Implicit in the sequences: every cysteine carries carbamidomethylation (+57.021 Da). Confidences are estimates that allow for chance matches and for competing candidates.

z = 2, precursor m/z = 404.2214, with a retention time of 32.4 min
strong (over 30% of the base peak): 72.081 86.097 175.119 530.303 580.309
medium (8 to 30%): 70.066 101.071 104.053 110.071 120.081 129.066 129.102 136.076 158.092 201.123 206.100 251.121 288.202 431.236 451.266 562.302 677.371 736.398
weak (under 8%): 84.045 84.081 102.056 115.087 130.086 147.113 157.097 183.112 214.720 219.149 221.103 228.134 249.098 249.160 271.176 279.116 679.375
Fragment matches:
72.081	immonium V
84.045	immonium E-H2O
86.097	immonium L/I
101.071	a2
102.056	immonium E
129.066	b2
129.102	int(GV-CO)
136.076	immonium Y
157.097	int(GV)
158.092	y1-NH3
175.119	y1
228.134	b3
271.176	y2-NH3
288.202	y2
451.266	y3
562.302	y4-H2O
580.309	y4
679.375	y5
736.398	y6
What it could be:
1) AGVEYIR | 0.99
Modified residues: none
Chemical formula: C36H58N10O11
Error: -0.5 ppm
Backbone bonds with an ion: 6 of 6
Neutral mass: 806.428 Da
Order not shown by the fragments: none

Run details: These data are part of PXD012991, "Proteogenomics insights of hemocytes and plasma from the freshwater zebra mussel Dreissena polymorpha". The sample analysed here came from Dreissena polymorpha. Digestion: trypsin. Instrument = Q Exactive.